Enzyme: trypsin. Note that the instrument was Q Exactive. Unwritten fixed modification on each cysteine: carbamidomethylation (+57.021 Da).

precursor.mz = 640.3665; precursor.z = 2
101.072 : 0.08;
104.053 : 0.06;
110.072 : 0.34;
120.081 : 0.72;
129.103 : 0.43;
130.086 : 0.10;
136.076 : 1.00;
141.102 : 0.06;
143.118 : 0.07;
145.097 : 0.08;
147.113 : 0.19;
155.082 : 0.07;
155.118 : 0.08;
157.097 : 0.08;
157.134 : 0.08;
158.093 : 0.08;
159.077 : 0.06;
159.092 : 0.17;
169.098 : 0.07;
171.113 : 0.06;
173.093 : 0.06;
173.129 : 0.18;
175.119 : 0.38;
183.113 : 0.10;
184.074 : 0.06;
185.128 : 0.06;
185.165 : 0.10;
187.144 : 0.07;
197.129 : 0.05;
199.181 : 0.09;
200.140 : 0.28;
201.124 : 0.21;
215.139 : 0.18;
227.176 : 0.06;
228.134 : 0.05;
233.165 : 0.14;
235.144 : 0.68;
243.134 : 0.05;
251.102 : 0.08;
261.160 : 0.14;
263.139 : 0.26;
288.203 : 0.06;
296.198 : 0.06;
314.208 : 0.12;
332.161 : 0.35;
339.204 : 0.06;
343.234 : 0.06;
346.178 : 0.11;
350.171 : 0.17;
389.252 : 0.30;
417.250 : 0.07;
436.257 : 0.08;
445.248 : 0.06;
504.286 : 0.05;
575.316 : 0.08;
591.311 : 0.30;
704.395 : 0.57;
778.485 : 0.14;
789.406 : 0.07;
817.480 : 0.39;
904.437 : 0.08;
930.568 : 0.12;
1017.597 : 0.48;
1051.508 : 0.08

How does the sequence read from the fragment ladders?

The precursor m/z of 640.3665 at charge 2+ translates to a neutral mass of 1278.718 Da.

y ions: C-terminus first, starting mass water plus a proton (19.018):
y1 175.119: +156.101 = R
y2 288.203: +113.084 = L/I
y3 389.252: +101.049 = T
y4 504.286: +115.034 = D
y5 591.311: +87.025 = S
y6 704.395: +113.084 = L/I
y7 817.480: +113.085 = L/I
y8 930.568: +113.088 = L/I
y9 1017.597: +87.029 = S
Last y -> MH+ (whole peptide): 262.13 = a gap that fits V + Y (order open)

b series read N-terminus first; origin at a proton (1.007):
b2 263.139: +262.132 = a gap that fits V + Y (order open)
b3 350.171: +87.032 = S

Partial sequence: [262.132 Da]SLLLSDTLR. L stands for leucine or isoleucine, which have the same mass.

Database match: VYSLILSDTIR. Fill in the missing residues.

262.132 Da is VY, whose residues add up to 262.132.
Peptide mass: 1278.718 Da (calculated).

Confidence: 0.99
Peak assignments: immonium Y (136.076), y1-NH3+ (158.093), internal SL-CO (173.129), y1+ (175.119), internal SL-H2O (183.113), internal TI-CO (187.144), internal TI-H2O (197.129), internal LI-CO (199.181), internal SL (201.124), internal TI (215.139), internal LI (227.176), a2+ (235.144), internal YS (251.102), b2+ (263.139), y2+ (288.203), internal SLI-H2O (296.198), internal SLI (314.208), b3-H2O+ (332.161), b3+ (350.171), y3+ (389.252), b4-H2O+ (445.248), y4+ (504.286), y5+ (591.311), y6+ (704.395), y7+ (817.480), y8+ (930.568), y9+ (1017.597)